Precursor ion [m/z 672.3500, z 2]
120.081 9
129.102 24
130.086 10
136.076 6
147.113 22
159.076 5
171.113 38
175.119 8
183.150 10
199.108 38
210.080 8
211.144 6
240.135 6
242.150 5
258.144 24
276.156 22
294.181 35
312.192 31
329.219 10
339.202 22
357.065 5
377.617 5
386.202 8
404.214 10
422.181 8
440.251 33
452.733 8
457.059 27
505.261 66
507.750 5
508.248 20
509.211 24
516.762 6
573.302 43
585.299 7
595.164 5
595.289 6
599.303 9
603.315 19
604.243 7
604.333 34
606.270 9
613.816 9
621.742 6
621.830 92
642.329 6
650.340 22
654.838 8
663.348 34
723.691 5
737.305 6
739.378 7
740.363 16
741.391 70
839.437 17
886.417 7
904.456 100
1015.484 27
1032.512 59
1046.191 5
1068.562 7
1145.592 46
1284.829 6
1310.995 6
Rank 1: TPLQYHVTQEK (confidence 99%)
Modifications: none
Elemental formula: C60H94N16O19
Intensity explained: 80%
Backbone bonds with an ion: 10 of 10
Source protein: Methionine-R-sulfoxide reductase B3 (MSRB3, Q8IXL7)
Observed mass: 1342.685 Da
Residues whose order the peaks leave open: none
Peak annotations:
mz,ion
129.102,y1-H2O
130.086,y1-NH3
136.076,Imm-Y
147.113,y1
171.113,a2
183.150,internal PL-CO
199.108,b2
211.144,internal PL
242.150,internal LQ
258.144,y2-H2O
276.156,y2
294.181,b3-H2O
312.192,b3
339.202,internal PLQ
386.202,y3-H2O
404.214,y3
440.251,b4
452.733,y7++
505.261,y4
507.750,y8-H2O++
508.248,y8-NH3++
516.762,y8++
573.302,y9++
585.299,b5-H2O
599.303,b10++
603.315,b5
604.333,y5
621.830,y10++
663.348,precursor-H2O++
741.391,y6
839.437,b7
904.456,y7
1015.484,y8-NH3
1032.512,y8
1068.562,b9
1145.592,y9

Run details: Species: Homo sapiens. Precursor fragmentation: HCD.